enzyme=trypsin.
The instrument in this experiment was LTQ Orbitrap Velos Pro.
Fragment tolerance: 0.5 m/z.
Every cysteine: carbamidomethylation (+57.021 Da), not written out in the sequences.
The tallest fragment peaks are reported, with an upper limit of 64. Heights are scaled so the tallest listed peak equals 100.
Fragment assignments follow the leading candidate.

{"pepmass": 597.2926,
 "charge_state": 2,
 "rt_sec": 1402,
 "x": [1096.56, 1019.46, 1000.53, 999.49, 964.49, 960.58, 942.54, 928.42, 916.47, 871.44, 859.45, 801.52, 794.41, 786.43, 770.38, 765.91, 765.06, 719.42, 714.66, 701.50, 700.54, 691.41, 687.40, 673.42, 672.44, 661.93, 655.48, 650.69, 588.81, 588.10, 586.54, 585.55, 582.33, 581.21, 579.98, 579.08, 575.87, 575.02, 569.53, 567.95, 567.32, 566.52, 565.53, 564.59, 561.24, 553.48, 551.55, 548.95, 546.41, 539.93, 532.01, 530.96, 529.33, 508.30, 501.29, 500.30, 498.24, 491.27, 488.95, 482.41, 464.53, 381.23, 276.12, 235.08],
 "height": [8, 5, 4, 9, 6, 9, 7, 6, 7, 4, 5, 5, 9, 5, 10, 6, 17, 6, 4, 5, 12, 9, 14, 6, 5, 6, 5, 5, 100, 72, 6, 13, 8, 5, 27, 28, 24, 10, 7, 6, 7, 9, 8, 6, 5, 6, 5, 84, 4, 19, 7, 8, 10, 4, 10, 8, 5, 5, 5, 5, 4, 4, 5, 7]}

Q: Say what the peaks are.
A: 770.38 -> y6, 871.44 -> y7 +T, 928.42 -> y8 +G, 999.49 -> y9 +A, 1096.56 -> y10 +P, 548.95 -> y10++, 582.33 -> b7, 719.42 -> b8 +H, 1019.46 -> b10 +HY, 539.93 -> y10-H2O++, 691.41 -> a8, 588.10 -> precursor-H2O++, 1000.53 -> y9 13C

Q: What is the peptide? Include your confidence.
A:
1. PPAGTGTHHYR - firm